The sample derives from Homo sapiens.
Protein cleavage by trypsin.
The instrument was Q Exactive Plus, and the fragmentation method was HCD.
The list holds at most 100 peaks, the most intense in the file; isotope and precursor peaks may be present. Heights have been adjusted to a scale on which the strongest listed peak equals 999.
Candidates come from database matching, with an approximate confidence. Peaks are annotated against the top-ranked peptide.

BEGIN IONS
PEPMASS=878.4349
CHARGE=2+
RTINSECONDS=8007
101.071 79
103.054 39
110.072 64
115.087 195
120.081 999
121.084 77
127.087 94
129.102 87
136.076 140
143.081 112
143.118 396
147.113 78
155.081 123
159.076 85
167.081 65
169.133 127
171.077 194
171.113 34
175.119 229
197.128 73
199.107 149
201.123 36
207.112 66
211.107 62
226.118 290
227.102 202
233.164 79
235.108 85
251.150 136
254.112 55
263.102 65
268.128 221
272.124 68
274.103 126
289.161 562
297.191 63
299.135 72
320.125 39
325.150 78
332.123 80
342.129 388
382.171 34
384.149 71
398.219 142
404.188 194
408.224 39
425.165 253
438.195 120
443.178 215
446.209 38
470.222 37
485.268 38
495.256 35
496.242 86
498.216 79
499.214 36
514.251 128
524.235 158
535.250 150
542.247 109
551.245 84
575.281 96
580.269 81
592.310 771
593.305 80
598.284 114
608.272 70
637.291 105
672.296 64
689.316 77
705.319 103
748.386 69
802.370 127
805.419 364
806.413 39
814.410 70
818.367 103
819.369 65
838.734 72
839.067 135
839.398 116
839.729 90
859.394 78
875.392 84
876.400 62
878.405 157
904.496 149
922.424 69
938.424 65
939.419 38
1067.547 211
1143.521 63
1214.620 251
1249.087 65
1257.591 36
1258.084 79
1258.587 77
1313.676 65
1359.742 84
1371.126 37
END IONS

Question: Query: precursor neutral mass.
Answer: Using (m/z − 1.00728) × 2, the mass is 1754.855 Da.

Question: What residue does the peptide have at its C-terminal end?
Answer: That is lysine (K).

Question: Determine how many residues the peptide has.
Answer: The peptide has 16 residues.

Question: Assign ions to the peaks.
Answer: y1 +K at 147.113, y3 +NF at 408.224, y4 +S at 495.256, y5 +P at 592.310, y7 +GV at 748.386, y8 +G at 805.419, y9 +V at 904.496, y10 +Y at 1067.547, y11 +F at 1214.620, y12 +V at 1313.676, b2 +PE at 227.102, b3 +D at 342.129, b4 +T at 443.178, b5 +V at 542.247, b6 +F at 689.316, y1-H2O at 129.102, y5-NH3 at 575.281, b4-H2O at 425.165, b5-H2O at 524.235, a2 at 199.107, a5 at 514.251, int. PSN at 299.135, imm F at 120.081, imm Y at 136.076, imm F iso1 at 121.084

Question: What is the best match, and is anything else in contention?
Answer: PEDTVFYVGGVPSNFK (confidence 99%)

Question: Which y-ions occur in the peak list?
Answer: y1, y3, y4, y5, y7, y8, y9, y10, y11 and y12.

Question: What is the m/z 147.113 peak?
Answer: That peak, m/z 147.113, is y1: the last residue (K), charge 1+.

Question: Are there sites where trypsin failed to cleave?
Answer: None.